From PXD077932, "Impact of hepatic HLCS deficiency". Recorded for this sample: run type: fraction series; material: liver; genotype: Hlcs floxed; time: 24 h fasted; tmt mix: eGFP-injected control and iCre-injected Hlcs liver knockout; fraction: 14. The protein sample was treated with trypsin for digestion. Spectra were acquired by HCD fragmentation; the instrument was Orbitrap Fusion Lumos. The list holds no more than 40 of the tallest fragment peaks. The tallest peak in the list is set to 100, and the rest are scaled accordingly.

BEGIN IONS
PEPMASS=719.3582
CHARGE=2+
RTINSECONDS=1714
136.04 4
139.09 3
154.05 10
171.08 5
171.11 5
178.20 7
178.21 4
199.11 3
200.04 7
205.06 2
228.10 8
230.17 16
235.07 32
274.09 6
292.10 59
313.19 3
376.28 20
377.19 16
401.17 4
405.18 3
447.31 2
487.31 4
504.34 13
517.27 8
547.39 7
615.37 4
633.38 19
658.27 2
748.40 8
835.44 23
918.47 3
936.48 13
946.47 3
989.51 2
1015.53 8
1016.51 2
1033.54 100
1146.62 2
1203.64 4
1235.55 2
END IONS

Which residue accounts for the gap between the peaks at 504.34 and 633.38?
Observed difference: 129.04. Matching residue: glutamate (E). Residue mass: 129.04.

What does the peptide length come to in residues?
Residue count: 11.

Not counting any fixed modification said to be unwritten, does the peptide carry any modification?
Yes. On the peptide: oxidation on M2 and a TMT 6/10/11-plex tag on K11.

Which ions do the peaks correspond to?
mz,ion
376.28,y1
504.34,y2
633.38,y3
748.40,y4
835.44,y5
936.48,y6
1033.54,y7
517.27,y7^2
1146.62,y8
1203.64,y9
235.07,b2
292.10,b3
405.18,b4
487.31,y2-NH3
615.37,y3-H2O
918.47,y6-H2O
1015.53,y7-H2O
1016.51,y7-NH3
171.08,b2-CH4SO
228.10,b3-CH4SO
274.09,b3-H2O
377.19,a4
171.11,internal GL
199.11,internal PT
205.06,internal M[Oxidation]G
401.17,internal PTSD
658.27,internal PTSDEQ
230.17,intact tag

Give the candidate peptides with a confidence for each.
1) SM[Oxidation]GLPTSDEQK[TMT6plex]	secure, 99%

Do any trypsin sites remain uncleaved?
Count: 0.

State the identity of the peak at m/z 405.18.
The annotation at m/z 405.18 is b4, which stands for the first 4 residues (SMGL), charge 1+.

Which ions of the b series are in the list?
b2, b3 and b4.

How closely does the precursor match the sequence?
Since the calculated m/z is 719.3583, the error works out to -0.1 ppm.